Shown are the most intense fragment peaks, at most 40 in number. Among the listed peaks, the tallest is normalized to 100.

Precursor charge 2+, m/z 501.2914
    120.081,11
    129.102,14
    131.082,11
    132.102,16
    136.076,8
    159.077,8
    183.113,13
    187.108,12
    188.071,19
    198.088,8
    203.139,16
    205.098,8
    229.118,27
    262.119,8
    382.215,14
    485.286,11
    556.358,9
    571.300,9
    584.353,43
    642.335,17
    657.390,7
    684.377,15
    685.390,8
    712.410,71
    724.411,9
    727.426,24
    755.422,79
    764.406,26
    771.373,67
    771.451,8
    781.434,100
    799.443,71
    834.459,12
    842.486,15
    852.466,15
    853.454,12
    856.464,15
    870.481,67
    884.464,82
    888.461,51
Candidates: {"QRLSVQSAI": 0.99}
Mods: none
Elemental formula: C42H76N14O14
Matched intensity: 47%
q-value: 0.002
From protein: Microtubule-actin cross-linking factor 1, isoforms 1/2/3/4/5 (MACF1, Q9UPN3)
Precursor neutral mass: 1000.568 Da
Ion assignments:
    120.081,11 [n/a]
    129.102,14 [n/a]
    131.082,11 [int. SA-CO]
    132.102,16 [y1]
    136.076,8 [n/a]
    159.077,8 [int. SA]
    183.113,13 [n/a]
    187.108,12 [int. SV]
    188.071,19 [n/a]
    198.088,8 [n/a]
    203.139,16 [y2]
    205.098,8 [n/a]
    229.118,27 [n/a]
    262.119,8 [n/a]
    382.215,14 [n/a]
    485.286,11 [b4]
    556.358,9 [a5]
    571.300,9 [n/a]
    584.353,43 [b5]
    642.335,17 [n/a]
    657.390,7 [n/a]
    684.377,15 [n/a]
    685.390,8 [n/a]
    712.410,71 [b6]
    724.411,9 [n/a]
    727.426,24 [n/a]
    755.422,79 [n/a]
    764.406,26 [n/a]
    771.373,67 [n/a]
    771.451,8 [a7]
    781.434,100 [b7-H2O]
    799.443,71 [b7]
    834.459,12 [n/a]
    842.486,15 [a8]
    852.466,15 [b8-H2O]
    853.454,12 [b8-NH3]
    856.464,15 [n/a]
    870.481,67 [b8]
    884.464,82 [n/a]
    888.461,51 [n/a]

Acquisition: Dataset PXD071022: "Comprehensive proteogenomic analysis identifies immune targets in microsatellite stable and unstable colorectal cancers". The sample was taken from Homo sapiens. The sample: material: primary tumor tissue (colon); clinical group: colorectal adenocarcinoma; extract: HLA class I peptides (W6/32 immunoprecipitation). The peptides were analyzed without enzymatic digestion. Instrument: Orbitrap Ascend.